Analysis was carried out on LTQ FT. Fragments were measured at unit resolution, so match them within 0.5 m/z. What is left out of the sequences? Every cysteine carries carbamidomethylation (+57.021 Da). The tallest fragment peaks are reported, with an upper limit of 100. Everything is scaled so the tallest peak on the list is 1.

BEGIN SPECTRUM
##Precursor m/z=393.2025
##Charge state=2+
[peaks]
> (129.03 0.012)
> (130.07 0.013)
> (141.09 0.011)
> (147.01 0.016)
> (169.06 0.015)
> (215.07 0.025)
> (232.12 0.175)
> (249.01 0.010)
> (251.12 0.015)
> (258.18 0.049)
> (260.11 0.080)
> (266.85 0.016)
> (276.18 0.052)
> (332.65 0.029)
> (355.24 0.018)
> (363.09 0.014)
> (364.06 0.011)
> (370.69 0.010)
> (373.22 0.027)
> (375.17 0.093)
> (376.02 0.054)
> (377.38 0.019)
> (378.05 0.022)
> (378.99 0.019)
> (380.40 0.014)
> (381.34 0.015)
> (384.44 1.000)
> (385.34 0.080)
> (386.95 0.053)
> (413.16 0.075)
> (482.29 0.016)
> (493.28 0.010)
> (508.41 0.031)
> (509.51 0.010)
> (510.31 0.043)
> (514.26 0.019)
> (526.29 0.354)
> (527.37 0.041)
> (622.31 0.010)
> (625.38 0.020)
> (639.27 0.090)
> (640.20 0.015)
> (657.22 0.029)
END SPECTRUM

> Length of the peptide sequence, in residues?
Residues: 7.

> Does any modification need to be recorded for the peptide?
Yes. Present: oxidation on M2 and oxidation on P6.

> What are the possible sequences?
HM(ox)AGIP(ox)K
Probability: 95%

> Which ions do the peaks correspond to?
260.11 y2, 373.22 y3, 413.16 b4, 526.29 b5, 639.27 b6, 384.44 precursor-H2O²⁺, 527.37 b5+i, 640.20 b6+i

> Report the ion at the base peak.
The signal at m/z 384.44 is annotated precursor-H2O²⁺: the whole peptide after loss of water.